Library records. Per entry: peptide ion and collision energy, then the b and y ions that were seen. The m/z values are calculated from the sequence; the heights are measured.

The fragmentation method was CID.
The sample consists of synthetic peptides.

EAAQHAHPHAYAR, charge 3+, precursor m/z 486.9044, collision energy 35
175.119	1	y1
201.087	3	b2
246.156	1	y2
269.124	1	b5++
272.124	2	b3
309.161	7	y5++
357.688	100	y6++
373.172	8	b7++
400.183	1	b4
409.219	5	y3
421.699	1	b8++
426.217	19	y7++
461.736	31	y8++
490.228	1	b9++
525.747	2	b10++
530.265	56	y9++
537.242	3	b5
594.294	8	y10++
607.279	1	b11++
608.279	5	b6
617.315	5	y5
629.813	41	y11++
642.797	3	b12++
665.332	6	y12++
714.368	9	y6
745.338	18	b7
842.390	1	b8
851.427	2	y7
922.464	1	y8

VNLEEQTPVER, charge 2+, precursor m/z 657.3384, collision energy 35
214.119	14	b2
304.162	6	y2
327.203	13	b3
365.198	1	y6++
403.230	2	y3
429.719	1	y7++
456.245	16	b4
494.241	1	y8++
500.283	100	y4
550.783	31	y9++
585.288	14	b5
601.330	63	y5
607.804	9	y10++
713.346	23	b6
729.389	43	y6
814.394	32	b7
858.432	68	y7
911.447	1	b8
987.474	43	y8
1010.515	4	b9
1100.558	27	y9
1139.558	7	b10
1214.601	1	y10

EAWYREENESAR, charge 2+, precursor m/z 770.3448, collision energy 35
246.156	2	y2
333.188	26	y3
387.166	4	b3
462.231	4	y4
495.734	3	y8++
550.230	2	b4
576.274	35	y5
577.265	15	y9++
604.254	1	b9++
670.305	12	y10++
683.289	1	b11++
705.823	100	y11++
706.331	63	b5
834.359	31	y7
835.373	21	b6
964.416	22	b7
990.460	1	y8
1078.459	9	b8
1153.523	1	y9
1207.501	32	b9
1294.533	7	b10
1339.603	1	y10
1365.571	18	b11

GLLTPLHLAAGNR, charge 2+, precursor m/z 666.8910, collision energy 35
284.197	5	b3
289.162	1	y2
301.174	1	y6++
346.183	5	y3
366.724	1	b7++
369.704	11	y7++
385.245	15	b4
417.220	11	y4
423.266	1	b8++
426.246	3	y8++
474.772	49	y9++
482.297	4	b5
488.258	22	y5
494.303	1	b10++
522.814	1	b11++
525.296	34	y10++
581.838	9	y11++
595.381	6	b6
601.342	24	y6
638.380	12	y12++
732.440	9	b7
738.401	18	y7
845.524	11	b8
851.485	4	y8
916.561	7	b9
948.537	100	y9
987.599	6	b10
1044.620	1	b11
1049.585	15	y10
1158.663	3	b12
1162.669	2	y11

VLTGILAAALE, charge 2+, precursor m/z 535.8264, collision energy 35
148.060	1	y1
213.160	2	b2
261.145	16	y2
314.207	2	b3
332.182	13	y3
371.229	2	b4
403.219	34	y4
474.256	25	y5
484.313	75	b5
587.340	100	y6
597.397	26	b6
668.434	40	b7
700.424	1	y7
739.471	23	b8
757.445	4	y8
810.508	29	b9
858.493	4	y9
923.592	36	b10
971.577	1	y10

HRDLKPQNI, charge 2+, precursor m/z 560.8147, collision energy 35
246.145	3	y2
294.167	9	b2
300.179	1	y5++
374.203	6	y3
374.217	6	b6++
409.194	23	b3
414.235	1	y7++
438.246	5	b7++
471.256	74	y4
492.285	2	y8++
495.267	68	b8++
522.278	19	b4
599.351	7	y5
650.373	100	b5
712.435	16	y6
747.426	4	b6
827.462	9	y7
875.485	5	b7
983.563	1	y8
989.528	3	b8

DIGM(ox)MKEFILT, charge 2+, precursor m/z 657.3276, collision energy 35
229.118	1	b2
233.150	7	y2
286.140	1	b3
346.234	1	y3
411.180	1	b7++
433.175	1	b4
441.244	1	y7++
484.714	1	b8++
493.302	1	y4
514.761	1	y8++
541.256	32	b9++
543.272	2	y9++
564.216	3	b5
597.799	100	b10++
599.814	2	y10++
622.345	1	y5
692.311	2	b6
750.440	2	y6
821.353	1	b7
881.480	2	y7
968.422	7	b8
1028.516	1	y8
1081.506	47	b9
1085.537	3	y9
1194.590	3	b10

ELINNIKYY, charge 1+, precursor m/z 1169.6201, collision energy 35
345.145	1	y2
356.218	1	b3
470.261	4	b4
473.239	14	y3
584.304	15	b5
586.324	5	y4
697.388	29	b6
700.366	4	y5
814.409	11	y6
825.483	9	b7
927.493	8	y7
988.546	100	b8
1040.578	4	y8

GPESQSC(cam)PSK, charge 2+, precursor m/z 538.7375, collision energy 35
155.081	13	b2
234.145	8	y2
284.124	34	b3
289.634	10	y5++
331.198	85	y3
353.663	5	y6++
371.156	12	b4
397.179	6	y7++
499.215	60	b5
510.227	33	y9++
578.260	100	y5
586.247	10	b6
706.319	42	y6
746.277	51	b7
793.351	96	y7
922.393	22	y8
930.362	11	b9

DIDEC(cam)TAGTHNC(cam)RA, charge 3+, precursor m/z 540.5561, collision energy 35
229.118	11	b2
246.156	1	y2
329.148	1	y5++
344.145	3	b3
379.672	1	y6++
406.187	1	y3
408.182	4	y7++
443.701	2	y8++
473.188	3	b4
494.225	5	y9++
520.230	1	y4
574.240	10	y10++
607.741	1	b11++
633.218	2	b5
638.761	10	y11++
657.289	1	y5
687.756	9	b12++
696.275	100	y12++
734.266	1	b6
752.817	1	y13++
758.336	3	y6
765.807	1	b13++
805.303	1	b7
815.358	1	y7
862.325	1	b8
886.395	1	y8
963.372	1	b9
987.443	1	y9

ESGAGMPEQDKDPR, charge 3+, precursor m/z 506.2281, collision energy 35
175.119	1	y1
194.103	1	y3++
217.082	1	b2
258.150	1	y4++
272.172	43	y2
274.103	1	b3
315.664	1	y5++
345.140	1	b4
379.693	1	y6++
387.199	1	y3
402.162	1	b5
444.215	1	y7++
492.741	100	y8++
515.294	21	y4
533.202	1	b6
558.261	5	y9++
565.743	1	b11++
586.772	40	y10++
622.290	1	y11++
623.256	30	b12++
630.255	1	b7
630.321	1	y5
650.801	6	y12++
671.783	1	b13++
694.317	1	y13++
758.379	1	y6
759.298	1	b8
887.356	1	b9
887.422	1	y7
984.474	1	y8
1002.383	1	b10

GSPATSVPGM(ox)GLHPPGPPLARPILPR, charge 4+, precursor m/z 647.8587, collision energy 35
193.132	1	y3++
242.114	1	b3
251.169	1	y6+++
272.172	1	y2
298.200	1	y5++
312.543	1	y8+++
313.151	1	b4
376.250	1	y6++
377.245	1	y10+++
385.256	1	y3
396.252	1	y11+++
414.198	2	b5
428.603	1	y12+++
460.954	1	y13+++
468.311	1	y8++
498.340	1	y4
501.230	2	b6
506.640	1	y14+++
516.837	1	y9++
544.335	1	y15+++
563.342	2	y16+++
565.364	2	y10++
593.875	1	y11++
595.393	2	y5
600.299	8	b7
612.354	100	y17+++
631.361	4	y18+++
642.401	1	y12++
653.316	1	b14++
690.927	4	y13++
697.352	15	b8
697.698	3	b22+++
701.843	1	b15++
725.745	20	y21+++
730.354	1	b16++
735.393	1	b23+++
751.494	1	y6
754.373	1	b9
759.428	18	y22+++
759.457	18	y14++
783.107	5	y23+++
815.999	4	y15++
822.531	1	y7
827.406	1	b18++
844.469	1	y25+++
844.510	1	y16++
883.948	1	b19++
901.408	1	b10
919.467	1	b20++
935.615	1	y8
958.430	1	b11
997.517	1	b21++
1032.668	1	y9
1044.599	1	y20++
1071.514	1	b12
1102.586	1	b23++
1129.720	1	y10
1186.742	1	y11
1222.683	1	y24++
1283.795	1	y12

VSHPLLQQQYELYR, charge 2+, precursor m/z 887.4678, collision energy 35
324.167	13	b3
338.182	3	y2
388.227	1	b7++
421.219	1	b4
451.266	7	y3
452.256	3	b8++
500.248	1	y7++
516.285	2	b9++
534.303	8	b5
564.278	1	y8++
580.309	8	y4
597.817	1	b10++
620.820	2	y9++
647.388	10	b6
662.338	1	b11++
677.362	1	y10++
725.888	67	y11++
743.372	10	y5
775.446	9	b7
794.418	68	y12++
800.412	1	b13++
837.934	10	y13++
871.431	11	y6
903.505	3	b8
999.489	21	y7
1031.563	5	b9
1127.548	35	y8
1194.627	4	b10
1240.632	23	y9
1323.669	6	b11
1353.716	13	y10
1436.753	5	b12
1450.769	100	y11
1587.828	1	y12
1599.817	5	b13